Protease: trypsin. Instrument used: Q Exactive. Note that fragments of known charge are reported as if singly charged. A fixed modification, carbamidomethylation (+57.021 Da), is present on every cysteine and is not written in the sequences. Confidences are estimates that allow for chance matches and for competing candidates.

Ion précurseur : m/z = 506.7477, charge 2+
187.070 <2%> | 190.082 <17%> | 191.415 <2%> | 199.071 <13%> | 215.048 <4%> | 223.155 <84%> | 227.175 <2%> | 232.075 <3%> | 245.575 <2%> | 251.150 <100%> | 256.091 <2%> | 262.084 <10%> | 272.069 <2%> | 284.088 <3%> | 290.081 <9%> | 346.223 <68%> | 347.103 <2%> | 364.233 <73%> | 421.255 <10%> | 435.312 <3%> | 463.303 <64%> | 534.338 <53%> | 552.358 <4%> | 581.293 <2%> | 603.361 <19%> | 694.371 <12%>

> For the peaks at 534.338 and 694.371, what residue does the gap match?
The step is 160.033; cysteine (C) with carbamidomethylation has residue mass 160.031 and matches it.

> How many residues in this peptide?
Number of residues: 9.

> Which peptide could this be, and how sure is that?
1) HIIVACEGN (99%)

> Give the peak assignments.
int(EG) 187.07
y2 190.08
a2 223.16
int(II) 227.18
int(AC) 232.08
b2 251.15
int(CE-CO) 262.08
int(CE-H2O) 272.07
int(CE) 290.08
b3-H2O 346.22
int(CEG) 347.10
b3 364.23
b4 463.30
b5 534.34
b6 694.37

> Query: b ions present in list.
b2, b3, b4, b5 and b6.

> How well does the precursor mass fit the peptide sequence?
The calculated m/z is 506.7477, so the error is +0.1 ppm.